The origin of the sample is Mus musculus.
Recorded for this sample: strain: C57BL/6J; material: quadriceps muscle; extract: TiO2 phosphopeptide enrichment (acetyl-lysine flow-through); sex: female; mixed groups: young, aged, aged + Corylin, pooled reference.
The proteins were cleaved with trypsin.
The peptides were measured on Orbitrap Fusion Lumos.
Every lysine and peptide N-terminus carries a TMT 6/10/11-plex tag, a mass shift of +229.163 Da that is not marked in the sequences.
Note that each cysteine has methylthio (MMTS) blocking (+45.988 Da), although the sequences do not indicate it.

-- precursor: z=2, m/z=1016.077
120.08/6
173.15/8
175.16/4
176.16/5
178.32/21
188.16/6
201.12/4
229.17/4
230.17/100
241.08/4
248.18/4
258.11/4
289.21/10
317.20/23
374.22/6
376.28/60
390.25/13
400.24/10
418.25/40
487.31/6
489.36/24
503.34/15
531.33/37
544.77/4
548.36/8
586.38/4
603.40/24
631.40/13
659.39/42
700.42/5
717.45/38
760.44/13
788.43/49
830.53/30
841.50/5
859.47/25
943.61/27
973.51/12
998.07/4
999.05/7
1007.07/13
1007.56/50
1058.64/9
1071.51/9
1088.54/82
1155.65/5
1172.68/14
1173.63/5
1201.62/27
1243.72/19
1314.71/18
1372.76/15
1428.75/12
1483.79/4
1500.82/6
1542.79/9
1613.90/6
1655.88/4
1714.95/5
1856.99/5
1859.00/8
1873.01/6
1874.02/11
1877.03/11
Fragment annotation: 230.17 [intact tag] | 1088.54 [b8] | 376.28 [y1] | 1007.56 [parent-NH3^2] | 788.43 [b5] | 659.39 [b4] | 418.25 [b2] | 717.45 [y4] | 531.33 [b3] | 830.53 [y5] | 1201.62 [b9] | 943.61 [y6] | 859.47 [b6] | 603.40 [y3] | 489.36 [y2] | 317.20 [b1] | 1243.72 [y9] | 1314.71 [b10] | 503.34 [a3] | 1372.76 [y10] | 1172.68 [y8] | 760.44 [a5] | 631.40 [a4] | 1007.07 [parent-H2O^2] | 390.25 [a2] | 973.51 [b7] | 1428.75 [b11] | 289.21 [a1] | 400.24 [b2-H2O] | 1058.64 [y7] | 1542.79 [b12] | 1071.51 [b8-NH3] | 1500.82 [y11] | 1613.90 [y12] | 1155.65 [y8-NH3] | 700.42 [y4-NH3] | 1714.95 [y13] | 1173.63 [a9] | 1655.88 [b13] | 1483.79 [y11-NH3] | 586.38 [y3-NH3] | 258.11 [int QE]
What it could be: {"STLQEANDILNNLK": "firm, 99%"}
Molecular formula: C82[13C]8H153N21[15N]2O29
Source protein: Laminin subunit gamma-1 (Lamc1, P02468)
Location: 1356-1369
Measured neutral mass: 2030.139 Da